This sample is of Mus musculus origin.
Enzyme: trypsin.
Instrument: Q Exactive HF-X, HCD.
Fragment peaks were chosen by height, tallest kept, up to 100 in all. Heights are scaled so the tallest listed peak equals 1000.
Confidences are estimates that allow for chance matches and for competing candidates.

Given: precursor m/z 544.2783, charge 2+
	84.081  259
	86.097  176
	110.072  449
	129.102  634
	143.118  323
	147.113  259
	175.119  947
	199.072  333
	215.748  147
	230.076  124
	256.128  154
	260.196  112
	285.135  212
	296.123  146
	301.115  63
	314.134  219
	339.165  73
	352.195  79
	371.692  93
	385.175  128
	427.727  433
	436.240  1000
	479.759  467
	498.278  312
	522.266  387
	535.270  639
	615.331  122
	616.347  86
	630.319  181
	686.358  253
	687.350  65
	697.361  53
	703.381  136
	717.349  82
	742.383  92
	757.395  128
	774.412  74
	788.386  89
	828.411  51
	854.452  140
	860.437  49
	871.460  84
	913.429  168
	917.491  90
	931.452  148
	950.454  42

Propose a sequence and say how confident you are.
[Acetyl]-SSPASTPSRR (confident)

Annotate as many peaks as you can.
  175.119 y1
  199.072 b2-H2O
  256.128 SPA internal
  296.123 b3-H2O
  314.134 b3
  352.195 y6++
  385.175 b4
  427.727 y8-NH3++
  436.240 y8++
  479.759 y9++
  498.278 y4-NH3
  535.270 parent-H2O++
  616.347 y5
  686.358 y6-NH3
  703.381 y6
  757.395 y7-NH3
  774.412 y7
  854.452 y8-NH3
  871.460 y8
  913.429 b9

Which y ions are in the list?
y1, y5, y6, y7, y8 and y9.

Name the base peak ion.
It is y8++ at m/z 436.240: the last 8 residues (PASTPSRR), charge 2+.